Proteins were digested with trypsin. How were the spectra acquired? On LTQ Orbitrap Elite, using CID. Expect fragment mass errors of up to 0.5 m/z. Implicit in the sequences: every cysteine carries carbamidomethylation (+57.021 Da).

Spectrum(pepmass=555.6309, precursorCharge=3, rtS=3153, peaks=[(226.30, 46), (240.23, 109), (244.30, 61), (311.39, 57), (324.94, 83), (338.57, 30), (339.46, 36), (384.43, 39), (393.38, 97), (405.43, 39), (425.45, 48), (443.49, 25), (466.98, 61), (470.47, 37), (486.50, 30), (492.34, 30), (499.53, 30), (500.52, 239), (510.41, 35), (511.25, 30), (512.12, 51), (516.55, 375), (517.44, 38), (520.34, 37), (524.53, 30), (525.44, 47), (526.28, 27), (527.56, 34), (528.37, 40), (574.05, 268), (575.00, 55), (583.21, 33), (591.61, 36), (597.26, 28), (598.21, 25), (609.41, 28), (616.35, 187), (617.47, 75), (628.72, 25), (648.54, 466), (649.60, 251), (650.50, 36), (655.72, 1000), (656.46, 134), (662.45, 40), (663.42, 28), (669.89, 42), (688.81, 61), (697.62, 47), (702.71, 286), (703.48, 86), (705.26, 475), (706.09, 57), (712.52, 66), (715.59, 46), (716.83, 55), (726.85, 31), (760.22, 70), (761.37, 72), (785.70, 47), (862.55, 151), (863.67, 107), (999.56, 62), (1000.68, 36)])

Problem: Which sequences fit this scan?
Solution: {"QQVYDVFHPPPLPK": 0.99}

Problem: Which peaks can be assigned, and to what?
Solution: 240.23 is b2-NH3, 244.30 is y2, 324.94 is y6^2, 393.38 is y7^2, 466.98 is y8^2, 500.52 is b8-H2O^2, 516.55 is y9^2, 574.05 is y10^2, 616.35 is b5-H2O, 617.47 is b5-H2O+i, 648.54 is y6, 649.60 is y6+i, 655.72 is y11^2, 702.71 is b12-H2O^2 or b12-NH3^2, 705.26 is y12^2, 862.55 is b7-H2O, 863.67 is b7-H2O+i

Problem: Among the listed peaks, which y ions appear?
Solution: y2, y6, y7, y8, y9, y10, y11 and y12.